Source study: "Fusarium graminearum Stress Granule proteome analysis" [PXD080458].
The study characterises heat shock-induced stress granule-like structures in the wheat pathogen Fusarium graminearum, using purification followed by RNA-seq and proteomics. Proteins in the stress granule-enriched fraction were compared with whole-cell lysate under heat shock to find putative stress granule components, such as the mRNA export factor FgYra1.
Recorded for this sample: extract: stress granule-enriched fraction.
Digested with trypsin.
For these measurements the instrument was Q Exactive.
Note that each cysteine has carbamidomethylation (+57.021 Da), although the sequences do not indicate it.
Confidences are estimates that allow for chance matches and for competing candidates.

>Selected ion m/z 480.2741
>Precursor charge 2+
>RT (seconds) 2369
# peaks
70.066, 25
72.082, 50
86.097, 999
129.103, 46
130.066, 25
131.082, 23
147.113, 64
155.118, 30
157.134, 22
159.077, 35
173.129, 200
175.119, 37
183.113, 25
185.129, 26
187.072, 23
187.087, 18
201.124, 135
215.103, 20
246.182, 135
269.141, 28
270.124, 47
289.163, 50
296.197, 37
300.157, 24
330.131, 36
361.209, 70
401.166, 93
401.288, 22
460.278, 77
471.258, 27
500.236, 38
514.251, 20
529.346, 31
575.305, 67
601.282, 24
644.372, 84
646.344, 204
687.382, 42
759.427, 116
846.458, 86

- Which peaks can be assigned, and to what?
  * 86.10 = imm L/I
* 646.34 = y_6
* 173.13 = a_2
* 201.12 = b_2
* 246.18 = y_2
* 759.43 = y_7
* 401.17 = int. ADVD
* 846.46 = y_8
* 460.28 = y_4
* 361.21 = y_3
* 575.31 = y_5
* 147.11 = y_1
* 72.08 = imm V
* 129.10 = y_1-H2O
* 296.20 = b_3-H2O
* 330.13 = int. DVD
* 159.08 = int. AD-CO
* 185.13 = int. IA
* 183.11 = b_2-H2O
* 300.16 = int. IAD
* 187.07 = int. AD
* 157.13 = int. IA-CO
* 215.10 = int. DV

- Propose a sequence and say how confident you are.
  LSIADVDVK [confident, 99%]

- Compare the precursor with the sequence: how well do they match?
  Using the theoretical m/z of 480.2740, one obtains an error of +0.1 ppm.

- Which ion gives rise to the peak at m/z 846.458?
  The identity of the m/z 846.458 peak is y_8: the last 8 residues (SIADVDVK), charge 1+.

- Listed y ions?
  y1, y2, y3, y4, y5, y6, y7 and y8.